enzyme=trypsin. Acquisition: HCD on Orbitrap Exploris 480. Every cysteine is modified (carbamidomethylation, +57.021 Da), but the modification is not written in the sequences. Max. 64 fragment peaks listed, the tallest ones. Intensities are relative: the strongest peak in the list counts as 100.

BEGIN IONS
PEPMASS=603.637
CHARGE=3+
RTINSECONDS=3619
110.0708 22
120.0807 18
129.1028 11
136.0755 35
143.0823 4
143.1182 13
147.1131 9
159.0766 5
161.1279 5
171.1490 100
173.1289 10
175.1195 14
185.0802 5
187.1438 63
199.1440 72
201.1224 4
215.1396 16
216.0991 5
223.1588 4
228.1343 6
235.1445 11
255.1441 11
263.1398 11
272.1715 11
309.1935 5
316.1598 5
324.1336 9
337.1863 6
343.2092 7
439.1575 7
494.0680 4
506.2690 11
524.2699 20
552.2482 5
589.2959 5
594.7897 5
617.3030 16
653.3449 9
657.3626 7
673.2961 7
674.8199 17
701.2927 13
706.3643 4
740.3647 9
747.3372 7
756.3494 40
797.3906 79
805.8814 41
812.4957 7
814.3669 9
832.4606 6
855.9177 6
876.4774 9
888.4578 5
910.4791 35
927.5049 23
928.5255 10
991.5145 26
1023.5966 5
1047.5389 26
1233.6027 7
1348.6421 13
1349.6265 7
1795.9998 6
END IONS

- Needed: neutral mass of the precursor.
  The calculation (m/z − 1.00728) × 3 returns 1807.889 Da.

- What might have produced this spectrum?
  #1 VVVYDGEHLGSFYAPR	high

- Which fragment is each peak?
  y(1) at 175.1195, y(2) at 272.1715, y(3) at 343.2092, y(4) at 506.2690, y(5) at 653.3449, y(6) at 740.3647, y(7) at 797.3906, y(8) at 910.4791, y(9) at 1047.5389, y(9)²⁺ at 524.2699, y(11) at 1233.6027, y(11)²⁺ at 617.3030, y(12) at 1348.6421, y(12)²⁺ at 674.8199, y(13)²⁺ at 756.3494, y(14)²⁺ at 805.8814, b(2) at 199.1440, y(2)-NH3 at 255.1441, y(13)-H2O²⁺ at 747.3372, a(2) at 171.1490, internal VY-CO at 235.1445, internal VY at 263.1398, internal DGEH at 439.1575, imm H at 110.0708, imm F at 120.0807, imm Y at 136.0755